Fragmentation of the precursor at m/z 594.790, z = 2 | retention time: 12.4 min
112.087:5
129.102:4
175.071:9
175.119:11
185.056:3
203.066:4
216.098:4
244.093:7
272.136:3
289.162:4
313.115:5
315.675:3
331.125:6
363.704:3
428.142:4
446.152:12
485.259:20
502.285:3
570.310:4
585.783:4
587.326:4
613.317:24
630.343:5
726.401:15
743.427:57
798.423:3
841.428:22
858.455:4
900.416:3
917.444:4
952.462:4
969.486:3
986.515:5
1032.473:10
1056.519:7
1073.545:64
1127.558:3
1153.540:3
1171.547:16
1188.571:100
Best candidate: DSQDIQGRNR (0.99)
Modified residues: none | Monoisotopic mass: 1187.5643 Da | Explained intensity: 88% | Protein match: TRAF-type zinc finger domain-containing protein 1 (TRAFD1, O14545)
Assigned peaks:
112.087:5 [imm(R-NH3)]
129.102:4 [unknown]
175.071:9 [a2]
175.119:11 [y1]
185.056:3 [b2-H2O]
203.066:4 [b2]
216.098:4 [internal SQ]
244.093:7 [internal QD]
272.136:3 [y2-NH3]
289.162:4 [y2]
313.115:5 [b3-H2O]
315.675:3 [y5++]
331.125:6 [b3]
363.704:3 [y6-NH3++]
428.142:4 [b4-H2O]
446.152:12 [b4]
485.259:20 [y4-NH3]
502.285:3 [y4]
570.310:4 [unknown]
585.783:4 [parent-H2O++]
587.326:4 [unknown]
613.317:24 [y5-NH3]
630.343:5 [y5]
726.401:15 [y6-NH3]
743.427:57 [y6]
798.423:3 [unknown]
841.428:22 [y7-NH3]
858.455:4 [y7]
900.416:3 [b8]
917.444:4 [unknown]
952.462:4 [unknown]
969.486:3 [y8-NH3]
986.515:5 [y8]
1032.473:10 [unknown]
1056.519:7 [y9-NH3]
1073.545:64 [y9]
1127.558:3 [unknown]
1153.540:3 [unknown]
1171.547:16 [unknown]
1188.571:100 [parent]

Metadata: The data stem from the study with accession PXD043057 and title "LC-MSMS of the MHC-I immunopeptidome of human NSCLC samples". The sample material stems from Homo sapiens. The sample: material: lung tumor tissue; clinical group: non-small cell lung carcinoma; extract: MHC class I immunoprecipitation (W6/32), eluted peptides. The peptides went into the measurement without being digested by a protease. The instrument used was orbitrap.